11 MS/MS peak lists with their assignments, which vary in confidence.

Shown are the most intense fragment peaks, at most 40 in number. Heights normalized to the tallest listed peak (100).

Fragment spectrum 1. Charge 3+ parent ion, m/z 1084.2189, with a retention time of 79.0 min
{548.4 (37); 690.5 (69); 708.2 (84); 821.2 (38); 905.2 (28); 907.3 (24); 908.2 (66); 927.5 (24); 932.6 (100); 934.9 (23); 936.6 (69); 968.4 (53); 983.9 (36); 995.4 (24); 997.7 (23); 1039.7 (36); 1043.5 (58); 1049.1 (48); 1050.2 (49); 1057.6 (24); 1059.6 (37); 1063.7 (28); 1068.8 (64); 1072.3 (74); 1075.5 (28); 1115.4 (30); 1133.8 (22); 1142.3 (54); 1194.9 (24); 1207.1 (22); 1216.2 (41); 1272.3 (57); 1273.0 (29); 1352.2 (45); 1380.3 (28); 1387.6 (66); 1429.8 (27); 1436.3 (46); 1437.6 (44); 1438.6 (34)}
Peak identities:
ion	m/z
y(3) +TAK(tmt)	548.4
y(4) +C(cam)	708.2
y(5) +I	821.2
y(6) +F	968.4
y(7) +F	1115.4
y(10) +GSQ	1387.6
y(14)^2	908.2
y(15)^2 +G	936.6
b(7)	905.2
b(12)^2	690.5
b(17)^2	932.6
b(20)^2 +GSQ	1068.8
b(21)^2 +F	1142.3
b(23)^2 +FI	1272.3
b(24)^2 +C(cam)	1352.2
y(15)-H2O^2	927.5
b(19)-H2O^2	995.4
b(22)-NH3^2 or b(22)-H2O^2	1207.1
Proposed peptide: (tmt)-HTGPGILSMANAGPNTN(deam)GSQFFIC(cam)TAK(tmt) 80% or (tmt)-HTGPGILSMANAGPN(deam)TNGSQFFIC(cam)TAK(tmt) 5%

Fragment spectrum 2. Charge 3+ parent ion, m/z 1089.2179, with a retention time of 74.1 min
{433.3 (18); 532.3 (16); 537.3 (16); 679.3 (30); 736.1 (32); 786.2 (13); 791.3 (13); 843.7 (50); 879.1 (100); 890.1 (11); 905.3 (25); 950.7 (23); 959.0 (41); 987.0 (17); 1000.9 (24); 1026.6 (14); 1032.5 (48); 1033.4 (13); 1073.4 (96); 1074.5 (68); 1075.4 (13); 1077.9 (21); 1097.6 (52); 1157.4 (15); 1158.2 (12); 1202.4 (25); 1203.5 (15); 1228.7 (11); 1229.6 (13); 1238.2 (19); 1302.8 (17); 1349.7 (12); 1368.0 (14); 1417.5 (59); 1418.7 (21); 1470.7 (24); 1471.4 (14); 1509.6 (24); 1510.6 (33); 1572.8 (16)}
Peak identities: -
Proposed peptide: no confident match

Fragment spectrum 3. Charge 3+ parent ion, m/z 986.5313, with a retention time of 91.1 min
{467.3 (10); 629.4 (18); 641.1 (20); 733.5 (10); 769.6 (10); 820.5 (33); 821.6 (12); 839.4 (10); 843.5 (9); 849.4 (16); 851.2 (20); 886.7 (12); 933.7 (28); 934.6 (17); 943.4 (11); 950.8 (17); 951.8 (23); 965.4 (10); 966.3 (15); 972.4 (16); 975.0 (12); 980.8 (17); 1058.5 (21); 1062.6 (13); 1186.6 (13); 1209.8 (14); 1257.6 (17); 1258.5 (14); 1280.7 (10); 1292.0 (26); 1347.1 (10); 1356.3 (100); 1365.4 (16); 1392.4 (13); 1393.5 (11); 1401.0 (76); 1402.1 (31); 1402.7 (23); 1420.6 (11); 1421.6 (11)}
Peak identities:
ion	m/z
y(2) +K(tmt)K(tmt)	733.5
y(3) +S	820.5
y(4) +I	933.7
y(4)^2	467.3
y(5) +E	1062.6
y(6) +F	1209.8
y(7) +A	1280.7
y(7)^2	641.1
y(9)^2 +QE	769.6
y(10)^2 +Y	851.2
y(11)^2 +A	886.7
y(12)^2 +Q	950.8
b(6)	843.5
b(8) +SQ	1058.5
b(9) +Q	1186.6
b(10) +A	1257.6
b(10)^2	629.4
b(11) +Y	1420.6
b(13)^2 +QE	839.4
precursor-H2O^3	980.8
y(3) isotope	821.6
y(4) isotope	934.6
b(10) isotope	1258.5
b(11) isotope	1421.6
Proposed peptide: (tmt)-QTTVSN(-nh3)SQQAYQEAFEISK(tmt)K(tmt) 30% or (tmt)-Q(-nh3)TTVSNSQQAYQEAFEISK(tmt)K(tmt) 20% or (tmt)-QTTVSNSQ(-nh3)QAYQEAFEISK(tmt)K(tmt) 15% or (tmt)-QTTVSNSQQ(-nh3)AYQEAFEISK(tmt)K(tmt) 5%

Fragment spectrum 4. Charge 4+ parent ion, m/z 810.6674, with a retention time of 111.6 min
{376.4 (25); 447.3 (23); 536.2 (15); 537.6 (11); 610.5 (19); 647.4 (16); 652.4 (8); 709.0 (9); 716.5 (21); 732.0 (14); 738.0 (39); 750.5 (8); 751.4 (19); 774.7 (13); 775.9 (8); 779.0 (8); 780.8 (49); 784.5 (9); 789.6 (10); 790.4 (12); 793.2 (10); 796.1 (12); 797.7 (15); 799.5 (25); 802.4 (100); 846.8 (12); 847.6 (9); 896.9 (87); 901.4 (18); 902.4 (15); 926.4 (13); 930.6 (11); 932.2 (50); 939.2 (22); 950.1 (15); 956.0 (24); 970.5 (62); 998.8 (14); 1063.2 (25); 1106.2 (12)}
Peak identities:
ion	m/z
y(1) +K(tmt)	376.4
y(2) +A	447.3
y(6)	901.4
y(13)^2	774.7
b(9)^2	610.5
b(11)^2 +PD	716.5
b(13)^2 +NF	846.8
b(14)^2 +V	896.9
b(16)^2 +FG	998.8
b(18)^2 +QS	1106.2
Proposed peptide: (tmt)-SGPFGQIFRPDNFVFGQSGAGNN(-nh3)WAK(tmt) 20% or (tmt)-SGPFGQIFRPDNFVFGQSGAGN(-nh3)NWAK(tmt) 20%

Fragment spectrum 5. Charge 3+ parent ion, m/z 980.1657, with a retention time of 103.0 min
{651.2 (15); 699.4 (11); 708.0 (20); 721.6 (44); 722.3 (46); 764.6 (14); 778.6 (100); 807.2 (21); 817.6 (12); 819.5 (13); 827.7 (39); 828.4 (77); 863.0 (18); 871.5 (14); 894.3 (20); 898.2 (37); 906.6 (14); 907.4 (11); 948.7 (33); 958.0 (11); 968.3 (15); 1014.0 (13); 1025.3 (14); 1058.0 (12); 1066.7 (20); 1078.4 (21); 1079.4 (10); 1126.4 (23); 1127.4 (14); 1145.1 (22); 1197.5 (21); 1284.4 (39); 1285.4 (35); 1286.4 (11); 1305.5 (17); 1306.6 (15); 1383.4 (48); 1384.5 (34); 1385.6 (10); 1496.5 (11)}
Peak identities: -
Proposed peptide: not identified

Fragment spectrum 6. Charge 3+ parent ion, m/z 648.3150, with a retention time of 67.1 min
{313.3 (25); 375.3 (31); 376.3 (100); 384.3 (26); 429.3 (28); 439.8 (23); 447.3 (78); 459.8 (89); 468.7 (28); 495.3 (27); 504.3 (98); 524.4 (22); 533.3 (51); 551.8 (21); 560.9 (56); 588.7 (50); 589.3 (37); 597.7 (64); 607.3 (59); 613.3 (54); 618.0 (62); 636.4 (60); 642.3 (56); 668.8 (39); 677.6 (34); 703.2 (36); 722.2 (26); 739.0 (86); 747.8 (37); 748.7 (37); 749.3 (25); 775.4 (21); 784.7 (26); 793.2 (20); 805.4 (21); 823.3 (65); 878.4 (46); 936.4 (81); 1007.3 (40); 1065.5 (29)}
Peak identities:
ion	m/z
y(1) +K(tmt)	376.3
y(2) +A	447.3
y(3) +C(cam)	607.3
y(4)^2 +C(cam)	384.3
y(5) +E(-h2o)	878.4
y(5)^2	439.8
y(6) +E	1007.3
y(6)^2	504.3
y(7)^2 +L	560.9
y(11)^2	793.2
b(4)	722.2
b(5) +T	823.3
b(6) +L	936.4
b(6)^2	468.7
b(7) +E	1065.5
b(7)^2	533.3
b(8)^2 +E(-h2o)	588.7
b(9)^2 +C(cam)	668.8
b(10)^2 +C(cam)	748.7
y(6)-H2O^2	495.3
y(7)-H2O^2	551.8
b(5)-H2O	805.4
b(6)-H2O^2	459.8
b(7)-H2O^2	524.4
b(11)-H2O^2	775.4
precursor-H2O^3	642.3
Proposed peptide: (tmt)-EYEATLEE(-h2o)C(cam)C(cam)AK(tmt) 90%
Share of listed intensity explained: 67%

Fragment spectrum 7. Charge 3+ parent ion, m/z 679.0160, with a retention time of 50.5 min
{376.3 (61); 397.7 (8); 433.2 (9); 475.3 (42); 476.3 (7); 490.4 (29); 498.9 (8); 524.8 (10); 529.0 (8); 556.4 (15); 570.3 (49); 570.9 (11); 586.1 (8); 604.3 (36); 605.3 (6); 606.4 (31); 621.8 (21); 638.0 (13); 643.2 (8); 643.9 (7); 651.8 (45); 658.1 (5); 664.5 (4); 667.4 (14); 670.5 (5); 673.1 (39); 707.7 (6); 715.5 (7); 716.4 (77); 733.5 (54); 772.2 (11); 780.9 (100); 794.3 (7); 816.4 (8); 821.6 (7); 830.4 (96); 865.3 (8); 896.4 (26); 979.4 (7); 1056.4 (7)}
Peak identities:
ion	m/z
y(1) +K(tmt)	376.3
y(2) +V	475.3
y(3) +E	604.3
y(4) +E	733.5
y(5) +Y	896.4
y(6) +C(cam)	1056.4
y(6)^2	529.0
b(4)	794.3
b(4)^2	397.7
b(5)^2 +A	433.2
b(6) +N	979.4
b(6)^2	490.4
b(7)^2 +C(cam)	570.3
b(8)^2 +Y	651.8
b(9)^2 +E	716.4
b(10)^2 +E	780.9
b(11)^2 +V	830.4
y(4)-H2O	715.5
b(8)-H2O^2 or b(8)-NH3^2	643.2
b(10)-H2O^2 or b(10)-NH3^2	772.2
precursor-H2O^3	673.1
y(2) isotope	476.3
y(3) isotope	605.3
Proposed peptide: (tmt)-H(cam)ELQANC(cam)YEEVK(tmt) 65%

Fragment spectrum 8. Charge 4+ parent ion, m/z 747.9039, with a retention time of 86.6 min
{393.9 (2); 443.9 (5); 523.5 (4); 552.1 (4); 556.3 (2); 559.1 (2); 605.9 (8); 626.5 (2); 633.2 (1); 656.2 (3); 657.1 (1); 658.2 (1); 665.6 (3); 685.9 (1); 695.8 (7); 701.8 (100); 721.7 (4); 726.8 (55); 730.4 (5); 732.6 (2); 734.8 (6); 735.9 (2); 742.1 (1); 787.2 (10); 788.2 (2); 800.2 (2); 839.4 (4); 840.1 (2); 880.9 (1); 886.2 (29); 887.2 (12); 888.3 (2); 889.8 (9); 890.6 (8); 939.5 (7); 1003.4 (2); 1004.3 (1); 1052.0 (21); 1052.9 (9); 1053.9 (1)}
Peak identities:
ion	m/z
y(7)^2	523.5
y(8)^2 +G	552.1
y(11)^2 +EDI	730.4
y(12)^2 +W(diox)	839.4
y(13)^2 +T	889.8
y(14)^2 +V	939.5
y(16)^2 +PQ	1052.0
y(16)^3	701.8
y(17)^3 +V	734.8
b(5)	787.2
b(9)^2	605.9
b(5) isotope	788.2
Proposed peptide: (tmt)-ETVVEVPQVTW(diox)EDIGGLEDVK(tmt)R 90%
Share of listed intensity explained: 52%

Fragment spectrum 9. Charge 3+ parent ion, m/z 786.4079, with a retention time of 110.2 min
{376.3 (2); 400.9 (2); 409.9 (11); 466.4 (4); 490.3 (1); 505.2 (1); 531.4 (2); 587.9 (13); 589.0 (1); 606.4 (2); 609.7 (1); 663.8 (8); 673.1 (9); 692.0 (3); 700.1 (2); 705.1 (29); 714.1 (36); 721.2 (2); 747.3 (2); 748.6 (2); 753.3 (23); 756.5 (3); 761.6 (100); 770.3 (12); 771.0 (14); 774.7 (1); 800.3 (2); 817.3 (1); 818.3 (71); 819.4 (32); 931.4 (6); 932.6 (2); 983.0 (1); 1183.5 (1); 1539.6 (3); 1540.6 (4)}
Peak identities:
ion	m/z
y(1) +K(tmt)	376.3
y(2) +E	505.2
y(5) +PDT	818.3
y(5)^2	409.9
y(6) +L	931.4
y(6)^2	466.4
y(8) +C(triox)T	1183.5
b(2) +(tmt)-LF	490.3
b(7)^2	531.4
b(8)^2 +I	587.9
b(10)^2 +C(triox)T	714.1
b(11) +L	1539.6
b(11)^2	770.3
b(10)-H2O^2	705.1
b(11)-H2O^2	761.6
y(5) isotope	819.4
Proposed peptide: (tmt)-LFTFHADIC(triox)TLPDTEK(tmt) 85%
Share of listed intensity explained: 80%

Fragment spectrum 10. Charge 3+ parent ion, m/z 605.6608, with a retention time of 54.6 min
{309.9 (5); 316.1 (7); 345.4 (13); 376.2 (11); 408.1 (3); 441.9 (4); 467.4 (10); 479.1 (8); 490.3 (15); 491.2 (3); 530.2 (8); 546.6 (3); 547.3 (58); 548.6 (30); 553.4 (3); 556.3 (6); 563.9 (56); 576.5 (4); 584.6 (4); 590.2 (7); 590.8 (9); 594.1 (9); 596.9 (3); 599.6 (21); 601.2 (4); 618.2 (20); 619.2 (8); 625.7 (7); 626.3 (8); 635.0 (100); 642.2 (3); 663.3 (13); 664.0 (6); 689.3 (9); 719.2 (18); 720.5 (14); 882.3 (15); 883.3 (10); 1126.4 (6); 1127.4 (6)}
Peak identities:
ion	m/z
y(1) +K(tmt)	376.2
y(2) +N	490.3
y(3) +G	547.3
y(4) +A	618.2
y(5) +A	689.3
y(5)^2	345.4
y(7)^2 +N(deam)E	467.4
y(8)^2 +Y	548.6
b(3) +(tmt)-INV	556.3
b(4) +Y	719.2
b(5) +Y	882.3
b(7) +N(deam)E	1126.4
b(7)^2	563.9
b(9)^2 +AA	635.0
b(10)^2 +G	663.3
y(3)-NH3	530.2
y(4)-NH3	601.2
b(8)-H2O^2	590.2
b(9)-H2O^2	625.7
y(2) isotope	491.2
y(4) isotope	619.2
b(5) isotope	883.3
Proposed peptide: (tmt)-INVYYN(deam)EAAGNK(tmt) 90%
Share of listed intensity explained: 78%

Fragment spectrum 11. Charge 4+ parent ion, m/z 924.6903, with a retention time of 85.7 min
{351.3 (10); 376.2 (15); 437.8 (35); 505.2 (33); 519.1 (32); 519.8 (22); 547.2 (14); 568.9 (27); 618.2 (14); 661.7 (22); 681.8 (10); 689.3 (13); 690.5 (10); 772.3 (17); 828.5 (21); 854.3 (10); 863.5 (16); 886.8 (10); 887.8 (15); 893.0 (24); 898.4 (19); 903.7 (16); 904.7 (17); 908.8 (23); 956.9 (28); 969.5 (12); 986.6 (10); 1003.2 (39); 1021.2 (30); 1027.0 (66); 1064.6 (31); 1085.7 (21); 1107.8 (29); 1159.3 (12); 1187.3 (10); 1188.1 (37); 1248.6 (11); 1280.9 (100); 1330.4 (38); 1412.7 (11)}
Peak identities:
ion	m/z
y(1) +K(tmt)	376.2
y(2) +E	505.2
y(3) +L	618.2
y(4) +A	689.3
y(13)^2	863.5
y(15)^2 +GE	956.9
y(16)^2 +E	1021.2
y(17)^2 +E	1085.7
y(18)^2 +M(ox)	1159.3
y(21)^2 +GEG	1280.9
y(21)^3	854.3
y(22)^2 +V	1330.4
b(3) +(tmt)-AFV	547.2
b(5)^2 +HW(kyn)	437.8
b(7)^2 +YV	568.9
b(9)^2 +GE	661.7
b(12)^2 +GM(ox)E	828.5
b(13)^2 +E	893.0
b(24)^3	1003.2
b(25)^3 +A	1027.0
b(26)^3 +L	1064.6
b(27)^3 +E	1107.8
b(6)^2 or a(3)	519.1
Proposed peptide: (tmt)-AFVHW(kyn)YVGEGM(ox)EEGEFSEAREDMAALEK(tmt) 85%
Share of listed intensity explained: 72%

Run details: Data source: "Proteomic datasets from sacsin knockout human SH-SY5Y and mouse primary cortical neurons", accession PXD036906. The sample was taken from Mus musculus. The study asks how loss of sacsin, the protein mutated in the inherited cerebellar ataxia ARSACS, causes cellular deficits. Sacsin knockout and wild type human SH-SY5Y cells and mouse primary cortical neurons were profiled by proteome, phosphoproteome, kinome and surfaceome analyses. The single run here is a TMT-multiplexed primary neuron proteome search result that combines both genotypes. Lysates acetone precipitated, reduced, alkylated, trypsin digested, TMT labelled and mixed, high pH reversed-phase fractionated into 24 concatenated fractions; nanoLC C18 on Orbitrap Fusion Lumos in SPS-MS3 mode. Digestion protease: trypsin. The data were collected using CID fragmentation. Fragment m/z values are accurate only to about 0.5.